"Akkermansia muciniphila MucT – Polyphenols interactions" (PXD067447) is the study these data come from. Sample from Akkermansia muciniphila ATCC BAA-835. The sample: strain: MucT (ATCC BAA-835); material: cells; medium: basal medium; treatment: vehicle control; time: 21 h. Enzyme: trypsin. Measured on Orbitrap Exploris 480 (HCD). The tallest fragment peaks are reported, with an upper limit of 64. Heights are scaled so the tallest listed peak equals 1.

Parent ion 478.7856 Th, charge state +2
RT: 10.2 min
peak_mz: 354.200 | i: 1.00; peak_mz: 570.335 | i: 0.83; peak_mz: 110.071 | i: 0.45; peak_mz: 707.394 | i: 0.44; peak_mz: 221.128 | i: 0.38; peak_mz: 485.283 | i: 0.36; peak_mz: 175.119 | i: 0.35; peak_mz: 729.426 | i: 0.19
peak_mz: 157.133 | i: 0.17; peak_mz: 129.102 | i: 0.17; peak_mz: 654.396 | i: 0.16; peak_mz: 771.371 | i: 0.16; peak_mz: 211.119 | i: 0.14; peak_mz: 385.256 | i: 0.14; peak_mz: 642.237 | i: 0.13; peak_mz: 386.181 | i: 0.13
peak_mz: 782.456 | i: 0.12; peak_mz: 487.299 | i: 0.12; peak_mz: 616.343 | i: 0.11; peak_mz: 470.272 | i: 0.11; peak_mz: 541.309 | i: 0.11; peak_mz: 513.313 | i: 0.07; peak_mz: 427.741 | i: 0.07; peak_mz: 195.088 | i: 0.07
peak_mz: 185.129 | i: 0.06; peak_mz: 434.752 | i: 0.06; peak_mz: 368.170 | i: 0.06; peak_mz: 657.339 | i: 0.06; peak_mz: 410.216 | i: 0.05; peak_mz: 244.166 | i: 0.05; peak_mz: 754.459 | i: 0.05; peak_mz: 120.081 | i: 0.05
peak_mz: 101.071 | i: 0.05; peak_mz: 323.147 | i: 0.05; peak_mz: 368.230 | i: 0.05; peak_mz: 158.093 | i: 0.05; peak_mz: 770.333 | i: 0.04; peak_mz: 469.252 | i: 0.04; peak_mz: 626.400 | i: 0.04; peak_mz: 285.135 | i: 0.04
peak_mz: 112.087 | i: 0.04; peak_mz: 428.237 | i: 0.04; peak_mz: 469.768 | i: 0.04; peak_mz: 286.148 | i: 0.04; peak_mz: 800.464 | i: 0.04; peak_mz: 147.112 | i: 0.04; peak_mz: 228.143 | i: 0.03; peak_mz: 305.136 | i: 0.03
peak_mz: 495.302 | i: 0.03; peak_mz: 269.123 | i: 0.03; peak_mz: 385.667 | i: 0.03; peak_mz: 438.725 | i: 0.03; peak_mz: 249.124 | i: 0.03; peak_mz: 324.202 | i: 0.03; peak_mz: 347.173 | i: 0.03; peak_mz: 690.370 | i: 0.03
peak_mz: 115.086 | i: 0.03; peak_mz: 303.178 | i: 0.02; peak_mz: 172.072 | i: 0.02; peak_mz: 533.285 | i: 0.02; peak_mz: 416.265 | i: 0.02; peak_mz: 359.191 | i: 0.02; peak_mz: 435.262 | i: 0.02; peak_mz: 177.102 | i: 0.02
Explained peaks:
101.071 → imm Q
112.087 → imm R-NH3
158.093 → y1-NH3
175.119 → y1
211.119 → b2-NH3
228.143 → b2
286.148 → y2-NH3
303.178 → y2
324.202 → b3-NH3
416.265 → y3
434.752 → y7-NH3(2+)
470.272 → b4
487.299 → y4
541.309 → b5
616.343 → y5
626.400 → a6
654.396 → b6
729.426 → y6
754.459 → a7
782.456 → b7
Call: ARIEAIQR
Confidence: 99%
Lower-ranked matches: none close
Molecular formula: C40H73N15O12
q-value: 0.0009
Source protein: GTPase HflX (hflX, B2UPE7)
Taxon: Akkermansia muciniphila
Observed mass: 955.557 Da
Residues the ladder does not order: A1-R2
Looks chimeric with: TFHGQPLR (2+), giving b2 249.124, y3 385.256, b3 386.181, y4 513.313, y5 570.335, y6 707.394